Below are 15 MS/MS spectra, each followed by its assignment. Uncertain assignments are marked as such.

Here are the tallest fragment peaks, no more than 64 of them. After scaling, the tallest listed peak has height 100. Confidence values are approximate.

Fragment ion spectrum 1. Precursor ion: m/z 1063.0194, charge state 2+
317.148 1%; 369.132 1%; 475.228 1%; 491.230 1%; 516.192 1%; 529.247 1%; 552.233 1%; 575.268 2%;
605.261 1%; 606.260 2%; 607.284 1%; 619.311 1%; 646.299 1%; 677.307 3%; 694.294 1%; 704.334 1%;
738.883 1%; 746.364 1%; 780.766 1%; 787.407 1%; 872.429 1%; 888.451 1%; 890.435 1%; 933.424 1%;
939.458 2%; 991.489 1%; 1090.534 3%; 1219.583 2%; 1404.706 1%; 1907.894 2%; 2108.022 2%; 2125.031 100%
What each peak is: 746.364 is y_7 | 1090.534 is y_10 +TDK | 1219.583 is y_11 +E | 787.407 is y_15 2+ | 888.451 is y_17 2+ +SD | 552.233 is b_5 | 1907.894 is b_18 | 704.334 is b_7-H2O | 2125.031 is p
First choice: FTTSDVAAIETDKEGVQN[Deamidated]AK (75%) or FTTSDVAAIETDKEGVQ[Deamidated]NAK (15%)

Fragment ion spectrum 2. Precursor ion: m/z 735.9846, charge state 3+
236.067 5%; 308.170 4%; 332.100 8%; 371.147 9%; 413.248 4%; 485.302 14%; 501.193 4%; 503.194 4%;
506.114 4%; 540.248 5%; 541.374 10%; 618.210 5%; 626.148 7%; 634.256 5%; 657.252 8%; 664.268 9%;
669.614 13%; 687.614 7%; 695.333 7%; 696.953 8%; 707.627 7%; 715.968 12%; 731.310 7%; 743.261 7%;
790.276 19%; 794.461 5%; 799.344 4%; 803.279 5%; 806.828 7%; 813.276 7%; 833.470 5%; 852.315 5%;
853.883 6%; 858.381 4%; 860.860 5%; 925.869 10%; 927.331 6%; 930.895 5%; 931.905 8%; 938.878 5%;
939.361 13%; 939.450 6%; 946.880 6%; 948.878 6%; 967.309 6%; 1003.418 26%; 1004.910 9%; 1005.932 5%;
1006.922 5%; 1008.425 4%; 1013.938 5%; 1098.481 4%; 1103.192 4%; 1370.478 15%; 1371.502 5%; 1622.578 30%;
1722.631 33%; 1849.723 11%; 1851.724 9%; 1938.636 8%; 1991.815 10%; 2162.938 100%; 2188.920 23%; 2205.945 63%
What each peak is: 501.193 is y_4 | 790.276 is y_7 +SSD | 927.331 is y_8 +H | 657.252 is y_11 2+ +PC[Carbamidomethyl]E | 1370.478 is y_12 +G | 743.261 is y_13 2+ +D | 1622.578 is y_14 +H | 946.880 is y_16 2+ +K[Carbamyl]V | 1003.418 is y_17 2+ +I | 485.302 is b_4 | 852.315 is y_15-H2O 2+ | 2205.945 is p
First choice: TVIK[Carbamyl]VHDGPC[Carbamidomethyl]EHSSDESEH (90%)
Mods: carbamylation on K4 and carbamidomethylation on C10; Precursor mass error: -3.3 ppm; Matched intensity: 29%

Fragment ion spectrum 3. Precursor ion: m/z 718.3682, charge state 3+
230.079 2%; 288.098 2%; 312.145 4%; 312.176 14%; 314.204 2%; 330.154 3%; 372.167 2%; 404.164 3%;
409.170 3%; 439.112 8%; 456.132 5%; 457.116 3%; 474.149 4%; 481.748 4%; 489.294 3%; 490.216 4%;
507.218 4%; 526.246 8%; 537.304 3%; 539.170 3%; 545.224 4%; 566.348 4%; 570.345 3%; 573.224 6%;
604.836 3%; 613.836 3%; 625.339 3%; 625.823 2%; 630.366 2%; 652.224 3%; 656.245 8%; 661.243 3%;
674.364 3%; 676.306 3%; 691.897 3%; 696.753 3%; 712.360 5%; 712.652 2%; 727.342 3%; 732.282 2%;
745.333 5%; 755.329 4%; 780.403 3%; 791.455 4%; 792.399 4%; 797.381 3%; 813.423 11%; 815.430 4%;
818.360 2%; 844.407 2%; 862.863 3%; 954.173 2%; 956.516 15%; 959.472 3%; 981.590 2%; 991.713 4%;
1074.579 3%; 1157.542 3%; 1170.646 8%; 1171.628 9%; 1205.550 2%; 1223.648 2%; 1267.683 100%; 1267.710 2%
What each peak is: 312.176 is y_2 +HR | 712.360 is y_6 | 813.423 is y_7 +T | 1170.646 is y_10 +PLF | 1267.683 is y_11 +P | 230.079 is b_2 +NN[Deamidated] | 474.149 is b_4 +ED | 573.224 is b_5 +V | 625.339 is y_11-H2O 2+ | 625.823 is y_11-NH3 2+ | 456.132 is b_4-H2O | 457.116 is b_4-NH3 | 755.329 is b_7-H2O | 545.224 is a_5
First choice: NN[Deamidated]EDVSIIPPLFTVSVDHR (50%) or N[Deamidated]NEDVSIIPPLFTVSVDHR (35%)

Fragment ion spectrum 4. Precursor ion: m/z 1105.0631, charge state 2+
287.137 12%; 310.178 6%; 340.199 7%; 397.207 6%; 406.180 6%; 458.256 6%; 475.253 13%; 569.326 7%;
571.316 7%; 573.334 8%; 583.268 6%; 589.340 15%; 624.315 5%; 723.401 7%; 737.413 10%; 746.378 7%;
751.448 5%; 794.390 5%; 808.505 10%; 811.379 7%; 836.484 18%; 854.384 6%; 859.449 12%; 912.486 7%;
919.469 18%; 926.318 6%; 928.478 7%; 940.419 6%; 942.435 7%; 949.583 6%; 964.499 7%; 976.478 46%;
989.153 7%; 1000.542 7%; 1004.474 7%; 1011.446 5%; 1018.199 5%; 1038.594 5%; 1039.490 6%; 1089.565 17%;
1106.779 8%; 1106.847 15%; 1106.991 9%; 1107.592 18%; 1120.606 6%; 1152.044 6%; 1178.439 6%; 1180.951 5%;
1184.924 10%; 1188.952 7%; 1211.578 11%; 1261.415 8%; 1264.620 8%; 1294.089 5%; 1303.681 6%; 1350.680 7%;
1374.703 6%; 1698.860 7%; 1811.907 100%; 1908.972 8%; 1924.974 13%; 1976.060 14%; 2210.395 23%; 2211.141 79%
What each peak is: 919.469 is y_8 | 976.478 is y_9 +G | 1089.565 is y_10 +L | 1350.680 is y_13 +SSS | 811.379 is y_16 2+ +VDG | 475.253 is b_4 | 859.449 is b_8 | 310.178 is b_3-H2O | 928.478 is b_9-H2O
First choice: DIVFLVDGSSSLGPSN[Deamidated]FNAIR (40%) or DIVFLVDGSSSLGPSNFN[Deamidated]AIR (35%)

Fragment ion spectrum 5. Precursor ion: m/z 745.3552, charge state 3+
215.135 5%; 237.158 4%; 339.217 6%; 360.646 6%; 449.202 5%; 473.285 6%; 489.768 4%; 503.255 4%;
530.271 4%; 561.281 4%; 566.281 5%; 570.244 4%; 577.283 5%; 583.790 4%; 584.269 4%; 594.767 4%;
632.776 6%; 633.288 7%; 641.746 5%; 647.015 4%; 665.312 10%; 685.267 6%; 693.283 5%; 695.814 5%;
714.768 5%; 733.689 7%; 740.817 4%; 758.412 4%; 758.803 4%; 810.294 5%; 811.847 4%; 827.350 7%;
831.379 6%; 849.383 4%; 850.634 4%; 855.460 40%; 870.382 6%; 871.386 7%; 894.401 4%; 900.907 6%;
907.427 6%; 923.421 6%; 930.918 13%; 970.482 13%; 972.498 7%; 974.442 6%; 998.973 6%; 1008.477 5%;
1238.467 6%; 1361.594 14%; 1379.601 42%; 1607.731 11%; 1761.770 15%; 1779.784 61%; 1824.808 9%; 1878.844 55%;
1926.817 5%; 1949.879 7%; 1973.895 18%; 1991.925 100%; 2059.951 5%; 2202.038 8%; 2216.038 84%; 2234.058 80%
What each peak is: 758.412 is y_6 | 855.460 is y_7 +P | 970.482 is y_8 +D | 1779.784 is y_16 | 1878.844 is y_17 +V | 1991.925 is y_18 +L | 1379.601 is b_13 | 583.790 is y_10-H2O 2+ | 1761.770 is y_16-H2O | 930.918 is y_17-H2O 2+ | 1361.594 is b_13-H2O | 2234.058 is p
First choice: EILVGDVGQTVDDPYTTFVK with a calcium ion in place of two protons (+37.947 Da) (unlocalised) (35%)

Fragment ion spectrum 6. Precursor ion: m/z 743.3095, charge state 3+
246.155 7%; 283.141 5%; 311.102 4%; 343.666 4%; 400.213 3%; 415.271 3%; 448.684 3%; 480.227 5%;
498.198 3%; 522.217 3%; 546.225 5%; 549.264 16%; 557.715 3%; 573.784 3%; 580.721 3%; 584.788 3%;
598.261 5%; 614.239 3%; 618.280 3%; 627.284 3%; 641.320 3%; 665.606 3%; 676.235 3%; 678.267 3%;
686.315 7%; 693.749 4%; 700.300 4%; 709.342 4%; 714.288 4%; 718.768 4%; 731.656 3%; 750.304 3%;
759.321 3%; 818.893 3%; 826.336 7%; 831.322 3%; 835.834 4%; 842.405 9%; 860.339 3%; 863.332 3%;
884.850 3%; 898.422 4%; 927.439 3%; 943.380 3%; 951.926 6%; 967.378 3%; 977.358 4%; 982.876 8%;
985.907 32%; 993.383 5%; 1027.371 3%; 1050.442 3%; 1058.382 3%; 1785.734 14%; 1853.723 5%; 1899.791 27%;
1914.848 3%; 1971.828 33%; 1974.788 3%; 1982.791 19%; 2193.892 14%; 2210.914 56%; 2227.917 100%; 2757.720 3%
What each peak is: 246.155 is y_2 +AR | 549.264 is y_5 +STD | 686.315 is y_6 +H | 343.666 is y_6 2+ | 842.405 is y_8 +VG | 1785.734 is y_16 | 1899.791 is y_18 +GG | 985.907 is y_19 2+ +A | 700.300 is y_20 3+ +Q | 1982.791 is b_19 | 884.850 is y_16-NH3 2+ | 977.358 is b_10-H2O | 831.322 is b_16-H2O 2+ | 982.876 is b_19-H2O 2+ | 2227.917 is p
First choice: EQAGGDATENFEDVGHSTDAR with a sodium ion in place of a proton (+21.982 Da) (unlocalised) (40%)

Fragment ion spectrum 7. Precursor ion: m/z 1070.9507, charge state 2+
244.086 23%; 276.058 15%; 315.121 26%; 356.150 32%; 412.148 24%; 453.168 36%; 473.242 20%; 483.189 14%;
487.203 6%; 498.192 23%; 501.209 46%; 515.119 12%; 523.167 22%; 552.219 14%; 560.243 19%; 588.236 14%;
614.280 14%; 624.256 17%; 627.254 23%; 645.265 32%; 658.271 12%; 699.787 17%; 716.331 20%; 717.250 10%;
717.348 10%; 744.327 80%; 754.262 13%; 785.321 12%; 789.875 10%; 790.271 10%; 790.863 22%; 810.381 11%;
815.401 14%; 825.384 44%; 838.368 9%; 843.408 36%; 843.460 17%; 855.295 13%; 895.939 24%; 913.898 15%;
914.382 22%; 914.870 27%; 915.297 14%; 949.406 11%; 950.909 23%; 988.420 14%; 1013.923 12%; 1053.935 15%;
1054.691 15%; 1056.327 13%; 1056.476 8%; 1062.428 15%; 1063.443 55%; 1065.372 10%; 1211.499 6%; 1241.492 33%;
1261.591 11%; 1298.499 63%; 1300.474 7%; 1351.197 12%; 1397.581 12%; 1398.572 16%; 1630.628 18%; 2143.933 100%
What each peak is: -
First choice: not identified

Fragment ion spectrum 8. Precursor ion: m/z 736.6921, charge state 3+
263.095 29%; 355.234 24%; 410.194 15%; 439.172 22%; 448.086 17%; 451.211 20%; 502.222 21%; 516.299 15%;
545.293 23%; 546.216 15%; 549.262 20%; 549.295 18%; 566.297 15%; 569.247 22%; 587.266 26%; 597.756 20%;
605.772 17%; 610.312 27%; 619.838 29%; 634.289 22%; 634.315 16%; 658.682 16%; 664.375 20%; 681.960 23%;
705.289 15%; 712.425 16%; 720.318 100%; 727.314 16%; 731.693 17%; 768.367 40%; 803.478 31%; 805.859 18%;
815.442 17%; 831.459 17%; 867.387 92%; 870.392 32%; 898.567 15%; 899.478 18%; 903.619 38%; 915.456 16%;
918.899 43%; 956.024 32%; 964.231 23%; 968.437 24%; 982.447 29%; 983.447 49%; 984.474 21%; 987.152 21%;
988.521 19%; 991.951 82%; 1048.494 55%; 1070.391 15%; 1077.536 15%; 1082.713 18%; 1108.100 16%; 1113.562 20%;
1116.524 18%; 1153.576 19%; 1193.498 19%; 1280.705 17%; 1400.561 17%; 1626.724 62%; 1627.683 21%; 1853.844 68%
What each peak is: 720.318 is y_6 | 867.387 is y_7 +F | 968.437 is y_8 +T | 1626.724 is y_13 | 870.392 is y_14 2+ +I | 1853.844 is y_15 +N | 355.234 is b_3 +ILQ | 549.262 is y_9-H2O 2+ | 918.899 is y_15-NH3 2+ | 982.447 is y_16-H2O 2+
First choice: ILQNIQVFDFTFSPEEMK with a sodium ion in place of a proton (+21.982 Da); the site is not settled (35%)

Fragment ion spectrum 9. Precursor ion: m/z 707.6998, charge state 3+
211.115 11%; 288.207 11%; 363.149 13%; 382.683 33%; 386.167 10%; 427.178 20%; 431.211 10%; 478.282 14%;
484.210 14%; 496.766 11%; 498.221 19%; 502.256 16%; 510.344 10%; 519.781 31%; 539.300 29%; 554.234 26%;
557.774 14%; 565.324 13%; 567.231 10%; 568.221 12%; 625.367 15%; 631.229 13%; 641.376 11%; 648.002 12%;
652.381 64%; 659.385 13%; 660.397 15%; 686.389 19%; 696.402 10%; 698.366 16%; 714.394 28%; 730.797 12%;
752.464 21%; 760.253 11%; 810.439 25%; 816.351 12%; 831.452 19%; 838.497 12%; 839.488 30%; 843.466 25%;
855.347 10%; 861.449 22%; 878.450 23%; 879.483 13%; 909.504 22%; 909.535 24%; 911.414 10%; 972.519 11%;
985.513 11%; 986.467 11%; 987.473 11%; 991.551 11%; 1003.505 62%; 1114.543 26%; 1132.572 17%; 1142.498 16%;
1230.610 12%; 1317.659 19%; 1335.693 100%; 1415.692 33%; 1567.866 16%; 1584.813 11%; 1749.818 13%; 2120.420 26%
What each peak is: 510.344 is y_4 | 625.367 is y_5 +D | 696.402 is y_6 +A | 843.466 is y_7 +F | 1003.505 is y_8 +C[Carbamidomethyl] | 502.256 is y_8 2+ | 1567.866 is y_13 | 554.234 is b_4 | 382.683 is b_6 2+ +PL | 986.467 is y_8-NH3 | 1114.543 is y_9-NH3 | 557.774 is y_9-NH3 2+ | 972.519 is b_8-H2O | 659.385 is internal PTHPLL | 987.473 is y_8-NH3 13C
First choice: W[Dioxidation]PTHPLLIQC[Carbamidomethyl]FADHILK (35%)

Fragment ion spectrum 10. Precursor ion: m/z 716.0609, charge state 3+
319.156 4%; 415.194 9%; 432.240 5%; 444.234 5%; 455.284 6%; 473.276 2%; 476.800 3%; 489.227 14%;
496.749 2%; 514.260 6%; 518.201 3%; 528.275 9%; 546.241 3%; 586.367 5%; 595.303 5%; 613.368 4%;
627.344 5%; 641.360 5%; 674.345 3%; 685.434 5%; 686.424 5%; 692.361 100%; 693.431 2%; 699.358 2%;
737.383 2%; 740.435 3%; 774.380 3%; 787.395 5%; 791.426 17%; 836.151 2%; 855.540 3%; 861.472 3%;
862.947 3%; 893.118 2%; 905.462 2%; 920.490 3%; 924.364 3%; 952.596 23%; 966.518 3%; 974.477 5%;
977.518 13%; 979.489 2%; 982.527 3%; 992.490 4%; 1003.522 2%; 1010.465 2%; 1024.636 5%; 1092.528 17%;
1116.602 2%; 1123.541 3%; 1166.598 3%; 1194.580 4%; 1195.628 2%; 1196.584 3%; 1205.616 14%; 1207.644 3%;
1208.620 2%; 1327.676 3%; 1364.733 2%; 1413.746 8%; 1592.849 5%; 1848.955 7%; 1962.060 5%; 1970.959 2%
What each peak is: 473.276 is y_4 | 586.367 is y_5 +I | 685.434 is y_6 +V | 855.540 is y_8 +GL | 952.596 is y_9 +P | 476.800 is y_9 2+ | 1592.849 is y_15 | 1848.955 is y_17 +QQ | 1962.060 is y_18 +L | 905.462 is b_8 | 992.490 is b_9 +S | 1123.541 is b_10 +M | 1194.580 is b_11 +A | 787.395 is b_7-NH3 | 974.477 is b_9-H2O
First choice: LALQQDLTSMAPGLVIQAVR, carrying a sodium ion in place of a proton (+21.982 Da) at an undetermined site (90%)

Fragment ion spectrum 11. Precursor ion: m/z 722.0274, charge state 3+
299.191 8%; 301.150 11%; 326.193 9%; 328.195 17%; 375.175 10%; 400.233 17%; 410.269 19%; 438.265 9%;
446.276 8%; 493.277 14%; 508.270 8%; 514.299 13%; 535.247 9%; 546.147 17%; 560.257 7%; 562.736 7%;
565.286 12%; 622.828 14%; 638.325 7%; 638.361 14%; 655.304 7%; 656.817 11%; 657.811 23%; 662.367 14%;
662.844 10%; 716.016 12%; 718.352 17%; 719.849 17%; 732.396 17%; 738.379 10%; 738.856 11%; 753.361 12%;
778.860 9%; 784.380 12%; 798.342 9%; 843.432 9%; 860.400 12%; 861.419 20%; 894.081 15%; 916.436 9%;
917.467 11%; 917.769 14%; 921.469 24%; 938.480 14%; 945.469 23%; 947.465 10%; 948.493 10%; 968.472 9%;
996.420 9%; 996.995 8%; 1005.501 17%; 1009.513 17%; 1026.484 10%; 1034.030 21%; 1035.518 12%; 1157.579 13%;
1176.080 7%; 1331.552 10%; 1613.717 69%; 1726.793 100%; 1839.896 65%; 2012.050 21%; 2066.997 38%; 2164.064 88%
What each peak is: 446.276 is y_4 | 732.396 is y_7 +ANT | 656.817 is y_12 2+ | 778.860 is y_14 2+ +DE | 1613.717 is y_15 +G | 1726.793 is y_16 +L | 1839.896 is y_17 +L | 1005.501 is y_19 2+ +GL | 2066.997 is y_20 +G | 438.265 is b_5 | 328.195 is y_3-NH3 | 798.342 is y_15-H2O 2+ | 968.472 is y_18-NH3 2+ | 996.995 is y_19-NH3 2+ | 716.016 is p-H2O 3+ | 2164.064 is p
First choice: PGGLLLGDEAPNFEANTTIGR plus a sodium ion in place of a proton (+21.982 Da), site not determined (40%)

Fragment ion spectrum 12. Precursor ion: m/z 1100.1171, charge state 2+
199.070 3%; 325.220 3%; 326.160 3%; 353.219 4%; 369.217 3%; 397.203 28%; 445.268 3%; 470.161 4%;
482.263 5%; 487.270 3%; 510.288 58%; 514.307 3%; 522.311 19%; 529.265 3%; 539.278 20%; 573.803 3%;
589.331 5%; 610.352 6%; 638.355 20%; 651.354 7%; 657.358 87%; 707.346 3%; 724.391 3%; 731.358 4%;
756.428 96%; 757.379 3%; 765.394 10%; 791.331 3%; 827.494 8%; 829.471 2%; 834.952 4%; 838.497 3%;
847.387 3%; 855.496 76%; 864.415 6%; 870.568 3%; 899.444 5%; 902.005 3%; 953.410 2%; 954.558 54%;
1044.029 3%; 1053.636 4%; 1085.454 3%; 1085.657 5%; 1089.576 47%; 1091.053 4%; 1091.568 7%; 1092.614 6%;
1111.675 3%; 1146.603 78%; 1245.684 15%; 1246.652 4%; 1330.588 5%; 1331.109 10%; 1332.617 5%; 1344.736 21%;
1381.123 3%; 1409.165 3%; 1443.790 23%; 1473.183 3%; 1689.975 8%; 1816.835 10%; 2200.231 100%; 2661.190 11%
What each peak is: 522.311 is y_4 | 651.354 is y_5 +E | 765.394 is y_6 +N | 1089.576 is y_9 +PQV | 1146.603 is y_10 +G | 573.803 is y_10 2+ | 1245.684 is y_11 +V | 1344.736 is y_12 +V | 1443.790 is y_13 +V | 1689.975 is y_15 +FV | 902.005 is y_16 2+ +I | 397.203 is b_4 | 510.288 is b_5 +I | 657.358 is b_6 +F | 756.428 is b_7 +V | 855.496 is b_8 +V | 954.558 is b_9 +V | 1053.636 is b_10 +V | 827.494 is a_8 | 353.219 is internal VVGP
First choice: [Delta:H(2)C(2)]-AGIEIFVVVVGPQVNEPHIR (90%)
Mods: an acetaldehyde adduct on the N-terminus; Precursor mass error: -0.7 ppm; Matched intensity: 67%

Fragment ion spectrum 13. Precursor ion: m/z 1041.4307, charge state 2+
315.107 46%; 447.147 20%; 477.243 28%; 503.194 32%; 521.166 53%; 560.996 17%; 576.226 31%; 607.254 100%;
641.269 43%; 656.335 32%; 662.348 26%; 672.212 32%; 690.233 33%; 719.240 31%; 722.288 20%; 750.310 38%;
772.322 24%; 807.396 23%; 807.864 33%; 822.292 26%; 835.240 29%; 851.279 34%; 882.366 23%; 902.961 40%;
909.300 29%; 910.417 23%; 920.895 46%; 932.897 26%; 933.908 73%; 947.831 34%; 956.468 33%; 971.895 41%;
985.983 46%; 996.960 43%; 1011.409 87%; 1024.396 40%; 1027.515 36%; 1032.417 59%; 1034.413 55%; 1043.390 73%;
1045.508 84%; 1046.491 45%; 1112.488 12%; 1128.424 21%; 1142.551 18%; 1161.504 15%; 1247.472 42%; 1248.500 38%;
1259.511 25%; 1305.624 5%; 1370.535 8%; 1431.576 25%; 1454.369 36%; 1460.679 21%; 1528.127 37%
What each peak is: 607.254 is y_5 | 722.288 is y_6 +D | 1045.508 is y_9 +PIL | 932.897 is y_16 2+ | 315.107 is b_3 +C[Carbamidomethyl]GP | 851.279 is b_7 | 1247.472 is b_11 | 1032.417 is p-H2O 2+
First choice: C[Carbamidomethyl]GPC[Carbamidomethyl]FNN[Deamidated]GEPILDGTNC[Carbamidomethyl]R (75%) or C[Carbamidomethyl]GPC[Carbamidomethyl]FN[Deamidated]NGEPILDGTNC[Carbamidomethyl]R (5%)

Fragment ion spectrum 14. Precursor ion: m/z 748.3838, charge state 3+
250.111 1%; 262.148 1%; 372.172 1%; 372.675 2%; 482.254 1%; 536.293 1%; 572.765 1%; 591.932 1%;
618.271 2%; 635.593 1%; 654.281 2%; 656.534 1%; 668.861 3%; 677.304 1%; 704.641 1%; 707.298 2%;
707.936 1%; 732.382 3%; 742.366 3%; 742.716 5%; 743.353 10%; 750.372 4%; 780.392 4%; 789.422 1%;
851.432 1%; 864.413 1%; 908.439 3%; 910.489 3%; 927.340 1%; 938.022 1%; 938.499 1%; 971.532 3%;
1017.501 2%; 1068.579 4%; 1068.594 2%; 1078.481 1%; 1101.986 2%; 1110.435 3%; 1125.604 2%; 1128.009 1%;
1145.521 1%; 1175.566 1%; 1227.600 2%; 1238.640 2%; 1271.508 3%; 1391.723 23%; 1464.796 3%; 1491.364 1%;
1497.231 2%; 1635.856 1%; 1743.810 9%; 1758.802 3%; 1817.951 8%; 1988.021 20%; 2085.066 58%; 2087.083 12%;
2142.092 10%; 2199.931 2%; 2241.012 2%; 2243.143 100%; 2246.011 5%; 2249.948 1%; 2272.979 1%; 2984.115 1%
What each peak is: 971.532 is y_10 | 1068.579 is y_11 +P | 1125.604 is y_12 +G | 1238.640 is y_13 +P[Oxidation] | 732.382 is y_16 2+ +AGP | 1817.951 is y_20 | 1988.021 is y_22 +P[Oxidation]G | 2085.066 is y_23 +P | 2142.092 is y_24 +G | 780.392 is b_9 | 851.432 is b_10 +A | 908.439 is b_11 +G | 1175.566 is b_14 +PP[Oxidation]G | 742.716 is p-NH3 3+ | 2243.143 is p
First choice: TGPP[Oxidation]GPSGIAGPP[Oxidation]GPP[Oxidation]GAAGKEGIR (35%)

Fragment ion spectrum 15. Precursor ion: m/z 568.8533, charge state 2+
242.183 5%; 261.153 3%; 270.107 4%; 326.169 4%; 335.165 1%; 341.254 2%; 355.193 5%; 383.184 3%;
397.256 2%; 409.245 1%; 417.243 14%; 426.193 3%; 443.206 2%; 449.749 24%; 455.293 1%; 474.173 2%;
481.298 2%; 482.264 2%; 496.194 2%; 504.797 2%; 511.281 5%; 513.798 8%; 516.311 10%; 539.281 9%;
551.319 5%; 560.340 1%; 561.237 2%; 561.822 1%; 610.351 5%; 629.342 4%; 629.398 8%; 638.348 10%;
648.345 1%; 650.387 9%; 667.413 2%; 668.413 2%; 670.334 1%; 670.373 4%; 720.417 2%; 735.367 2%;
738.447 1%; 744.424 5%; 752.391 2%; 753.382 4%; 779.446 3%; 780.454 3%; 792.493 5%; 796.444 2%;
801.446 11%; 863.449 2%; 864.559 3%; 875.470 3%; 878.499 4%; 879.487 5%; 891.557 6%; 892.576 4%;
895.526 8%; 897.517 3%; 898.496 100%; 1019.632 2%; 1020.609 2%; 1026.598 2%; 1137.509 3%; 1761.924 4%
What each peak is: 670.373 is y_6 | 895.526 is y_8 +PK | 242.183 is b_2 +LK | 792.493 is b_7 | 891.557 is b_8 +V | 1019.632 is b_9 +Q | 443.206 is y_4-NH3 | 780.454 is y_7-H2O | 878.499 is y_8-NH3 | 560.340 is p-NH3 2+
First choice: LKPKPIDVQV (80%)

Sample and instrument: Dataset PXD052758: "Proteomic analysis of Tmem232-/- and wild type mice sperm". The sample was taken from Mus musculus. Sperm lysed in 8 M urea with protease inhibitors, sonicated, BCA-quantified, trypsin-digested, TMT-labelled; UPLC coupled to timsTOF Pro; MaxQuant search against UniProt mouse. Digest: trypsin. MS used: timsTOF Pro. The peak lists were processed by MaxQuant, which moves fragments of known charge to their 1+ m/z.